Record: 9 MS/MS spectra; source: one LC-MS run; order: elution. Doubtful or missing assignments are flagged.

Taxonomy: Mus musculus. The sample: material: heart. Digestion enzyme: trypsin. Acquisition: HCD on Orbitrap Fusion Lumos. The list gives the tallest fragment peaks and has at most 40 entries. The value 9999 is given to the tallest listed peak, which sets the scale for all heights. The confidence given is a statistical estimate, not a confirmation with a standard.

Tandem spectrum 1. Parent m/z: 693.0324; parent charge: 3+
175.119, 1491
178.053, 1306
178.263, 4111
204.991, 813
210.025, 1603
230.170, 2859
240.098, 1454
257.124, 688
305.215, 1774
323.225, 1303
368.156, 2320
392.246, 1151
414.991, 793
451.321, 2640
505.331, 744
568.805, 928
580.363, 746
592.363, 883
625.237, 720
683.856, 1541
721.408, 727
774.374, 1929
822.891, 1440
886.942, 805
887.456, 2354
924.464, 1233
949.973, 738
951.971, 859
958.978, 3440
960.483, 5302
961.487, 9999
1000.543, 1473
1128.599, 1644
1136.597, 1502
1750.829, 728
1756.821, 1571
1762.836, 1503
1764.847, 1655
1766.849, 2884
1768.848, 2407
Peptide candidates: no reliable match
Observed mass: 2076.075 Da

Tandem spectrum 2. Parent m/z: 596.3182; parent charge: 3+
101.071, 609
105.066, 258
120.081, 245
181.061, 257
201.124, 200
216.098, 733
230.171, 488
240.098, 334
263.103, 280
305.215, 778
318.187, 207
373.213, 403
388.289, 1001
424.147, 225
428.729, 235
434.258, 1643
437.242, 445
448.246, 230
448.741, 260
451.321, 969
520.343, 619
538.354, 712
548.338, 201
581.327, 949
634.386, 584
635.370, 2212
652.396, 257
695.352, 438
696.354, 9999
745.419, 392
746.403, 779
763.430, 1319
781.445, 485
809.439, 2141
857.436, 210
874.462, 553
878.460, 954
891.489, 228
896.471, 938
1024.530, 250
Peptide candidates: {"[TMTpro]-EFDISQQ[Ammonia-loss]NSK[TMTpro]": "20%", "[TMTpro]-EFDISQQN[Ammonia-loss]SK[TMTpro]": "20%", "anything else": "60%"}
Observed mass: 1785.933 Da
Ion assignments (top candidate): 101.071 (Imm-Q); 120.081 (Imm-F); 201.124 (internal IS); 216.098 (internal SQ); 240.098 (internal QQ[Ammonia-loss]); 263.103 (internal FD); 305.215 (intact tag); 318.187 (y3-NH3²⁺); 373.213 (y4-H2O²⁺); 434.258 (b1); 437.242 (y5-H2O²⁺); 451.321 (y1); 520.343 (y2-H2O); 538.354 (y2); 581.327 (b2); 634.386 (y3-H2O); 635.370 (y3-NH3); 652.396 (y3); 696.354 (b3); 745.419 (y4-H2O); 746.403 (y4-NH3); 763.430 (y4); 781.445 (a4); 809.439 (b4); 874.462 (y5-NH3); 878.460 (b5-H2O); 891.489 (y5); 896.471 (b5); 1024.530 (b6)

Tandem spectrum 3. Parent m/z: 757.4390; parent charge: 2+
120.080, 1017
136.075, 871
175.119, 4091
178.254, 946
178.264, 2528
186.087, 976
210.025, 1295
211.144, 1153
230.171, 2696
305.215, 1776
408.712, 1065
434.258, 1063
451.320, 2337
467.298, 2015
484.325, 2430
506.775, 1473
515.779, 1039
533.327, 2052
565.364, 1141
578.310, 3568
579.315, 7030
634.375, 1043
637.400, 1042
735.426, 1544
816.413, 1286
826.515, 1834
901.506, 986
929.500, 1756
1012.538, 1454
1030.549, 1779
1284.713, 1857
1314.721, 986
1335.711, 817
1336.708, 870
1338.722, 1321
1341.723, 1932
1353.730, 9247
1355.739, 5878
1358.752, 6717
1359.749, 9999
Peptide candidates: {"[TMTpro]-TH[Oxidation]EQLTPLVR": "70%", "anything else": "30%"}
Observed mass: 1512.863 Da
Ion assignments: 175.119 (y1); 305.215 (intact tag); 467.298 (y4-NH3); 484.325 (y4); 506.775 (b6-H2O²⁺); 515.779 (b6²⁺); 816.413 (b4); 826.515 (y7); 901.506 (a5); 929.500 (b5); 1012.538 (b6-H2O); 1030.549 (b6)

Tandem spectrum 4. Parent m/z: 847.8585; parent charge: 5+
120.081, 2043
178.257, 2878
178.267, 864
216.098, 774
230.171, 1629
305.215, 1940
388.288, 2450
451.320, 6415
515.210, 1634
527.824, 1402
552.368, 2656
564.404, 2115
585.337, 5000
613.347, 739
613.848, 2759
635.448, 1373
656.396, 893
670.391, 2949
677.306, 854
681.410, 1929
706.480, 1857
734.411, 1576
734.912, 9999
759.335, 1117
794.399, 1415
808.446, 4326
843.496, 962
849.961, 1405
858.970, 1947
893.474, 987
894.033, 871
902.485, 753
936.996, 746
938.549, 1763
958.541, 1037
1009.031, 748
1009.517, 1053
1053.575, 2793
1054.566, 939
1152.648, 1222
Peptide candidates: {"[TMTpro]-TK[TMTpro]SEN[Deamidated]GLEFTSSGSANTETTK[TMTpro]VNGSLETK[TMTpro]": "90%"}
Formula: C156[13C]28H304N38[15N]8O65
Cleavages seen: 13 of 28
Observed mass: 4234.256 Da
Ion assignments: 120.081 (Imm-F); 216.098 (internal NT); 305.215 (intact tag); 451.320 (y1); 527.824 (b4²⁺); 552.368 (y2); 585.337 (b5²⁺); 613.848 (b6²⁺); 670.391 (b7²⁺); 681.410 (y3); 734.411 (y15³⁺); 734.912 (b8²⁺); 808.446 (b9²⁺); 849.961 (b10-H2O²⁺); 858.970 (b10²⁺); 893.474 (b11-H2O²⁺); 902.485 (b11²⁺); 936.996 (b12-H2O²⁺); 938.549 (y6); 1009.031 (b14-H2O²⁺); 1009.517 (b14-NH3²⁺); 1152.648 (b5-NH3)

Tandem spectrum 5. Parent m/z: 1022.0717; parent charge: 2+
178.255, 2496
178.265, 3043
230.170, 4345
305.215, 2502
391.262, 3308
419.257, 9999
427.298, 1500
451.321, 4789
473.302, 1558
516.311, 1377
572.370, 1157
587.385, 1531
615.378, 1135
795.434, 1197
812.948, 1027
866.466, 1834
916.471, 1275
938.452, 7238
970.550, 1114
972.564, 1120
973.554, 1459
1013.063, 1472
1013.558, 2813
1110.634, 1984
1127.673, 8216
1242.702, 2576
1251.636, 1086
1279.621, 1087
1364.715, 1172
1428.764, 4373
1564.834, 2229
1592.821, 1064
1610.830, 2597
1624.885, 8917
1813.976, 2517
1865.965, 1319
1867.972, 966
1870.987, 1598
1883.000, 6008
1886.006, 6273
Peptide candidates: no confident match
Observed mass: 2042.129 Da

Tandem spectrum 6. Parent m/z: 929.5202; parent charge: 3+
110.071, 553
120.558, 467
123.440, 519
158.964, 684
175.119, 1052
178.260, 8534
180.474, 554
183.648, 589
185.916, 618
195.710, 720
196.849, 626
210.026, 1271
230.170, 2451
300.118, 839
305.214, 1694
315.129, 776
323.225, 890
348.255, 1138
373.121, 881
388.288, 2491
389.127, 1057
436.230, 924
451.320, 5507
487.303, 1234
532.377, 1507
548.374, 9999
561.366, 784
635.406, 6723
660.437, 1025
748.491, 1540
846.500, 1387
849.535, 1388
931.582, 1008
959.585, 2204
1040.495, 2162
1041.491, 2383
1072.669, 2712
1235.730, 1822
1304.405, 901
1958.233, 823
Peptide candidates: {"VK[TMTpro]QEGILYVDDASSQTISPK[TMTpro]": "99%"}
Formula: C111[13C]14H206N26[15N]4O40
Cleavages seen: 11 of 19
Observed mass: 2785.539 Da
Ion assignments: 305.214 (intact tag); 315.129 (internal QEG); 389.127 (internal DDAS); 451.320 (y1); 532.377 (b2); 548.374 (y2); 561.366 (internal K[TMTpro]Q); 635.406 (y3); 660.437 (b3); 748.491 (y4); 846.500 (b5); 849.535 (y5); 959.585 (b6); 1072.669 (b7); 1235.730 (b8)

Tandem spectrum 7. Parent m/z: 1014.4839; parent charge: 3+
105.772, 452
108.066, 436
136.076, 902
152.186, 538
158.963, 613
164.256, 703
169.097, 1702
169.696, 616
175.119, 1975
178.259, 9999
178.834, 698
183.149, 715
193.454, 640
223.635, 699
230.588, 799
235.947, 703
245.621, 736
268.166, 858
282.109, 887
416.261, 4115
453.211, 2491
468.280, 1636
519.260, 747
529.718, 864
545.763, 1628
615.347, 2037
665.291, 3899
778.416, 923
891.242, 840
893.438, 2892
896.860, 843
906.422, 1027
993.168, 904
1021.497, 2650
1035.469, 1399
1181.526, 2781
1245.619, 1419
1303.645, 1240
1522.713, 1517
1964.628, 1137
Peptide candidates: {"[TMTpro]-YFYDQC[Carbamidomethyl]PAVAGYGPIEQLPDYN[Deamidated]R": "98%"}
Formula: C133[13C]7H198N30[15N]2O42S
Cleavages seen: 12 of 22
Observed mass: 3040.430 Da
Ion assignments: 136.076 (Imm-Y); 169.097 (internal PA); 175.119 (y1); 268.166 (internal PAV); 453.211 (y3); 468.280 (b1); 615.347 (b2); 665.291 (y5); 778.416 (b3); 893.438 (b4); 1021.497 (b5); 1035.469 (y8); 1181.526 (b6); 1245.619 (y10); 1522.713 (y13)

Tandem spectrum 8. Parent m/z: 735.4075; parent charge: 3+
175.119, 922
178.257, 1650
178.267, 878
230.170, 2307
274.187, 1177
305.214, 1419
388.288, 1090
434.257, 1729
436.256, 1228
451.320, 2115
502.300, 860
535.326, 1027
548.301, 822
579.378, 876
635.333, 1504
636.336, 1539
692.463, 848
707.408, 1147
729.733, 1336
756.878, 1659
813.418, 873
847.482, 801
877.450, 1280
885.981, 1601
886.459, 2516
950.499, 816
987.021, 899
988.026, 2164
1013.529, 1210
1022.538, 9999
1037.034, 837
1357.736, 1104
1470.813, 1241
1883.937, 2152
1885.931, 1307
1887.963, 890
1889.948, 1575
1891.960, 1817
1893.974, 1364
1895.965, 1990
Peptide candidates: {"[TMTpro]-ENSVLGSIQEELQK[TMTpro], carrying a sodium ion in place of a proton (+21.982 Da) at an undetermined site": "90%"}
Observed mass: 2203.201 Da
Ion assignments: 305.214 (intact tag); 434.257 (b1); 451.320 (y1); 548.301 (b2); 579.378 (y2); 635.333 (b3); 692.463 (y3); 729.733 (precursor-NH3³⁺); 847.482 (b5); 885.981 (y13²⁺); 1357.736 (y9); 1470.813 (y10)

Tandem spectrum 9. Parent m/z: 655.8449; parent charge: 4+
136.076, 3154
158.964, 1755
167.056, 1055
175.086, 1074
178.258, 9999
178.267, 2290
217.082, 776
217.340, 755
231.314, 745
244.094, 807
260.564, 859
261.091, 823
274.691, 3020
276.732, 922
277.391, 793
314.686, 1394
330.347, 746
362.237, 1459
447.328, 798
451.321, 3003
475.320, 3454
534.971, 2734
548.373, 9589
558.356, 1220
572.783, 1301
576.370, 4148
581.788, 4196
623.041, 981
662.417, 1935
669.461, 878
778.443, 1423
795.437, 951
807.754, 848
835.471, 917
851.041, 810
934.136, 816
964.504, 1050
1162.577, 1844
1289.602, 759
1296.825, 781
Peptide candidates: {"[TMTpro]-GITW[Oxidation]GEDTLMEYLENPK[TMTpro]": "90%"}
Formula: C105[13C]14H184N22[15N]4O37S
Cleavages seen: 9 of 16
Observed mass: 2619.350 Da
Ion assignments: 136.076 (Imm-Y); 217.082 (internal DT); 244.094 (internal EN); 261.091 (internal ME); 274.691 (y2²⁺); 362.237 (b1); 447.328 (a2); 451.321 (y1); 475.320 (b2); 548.373 (y2); 558.356 (b3-H2O); 576.370 (b3); 662.417 (y3); 778.443 (b4); 835.471 (b5); 964.504 (b6); 1162.577 (b8-H2O)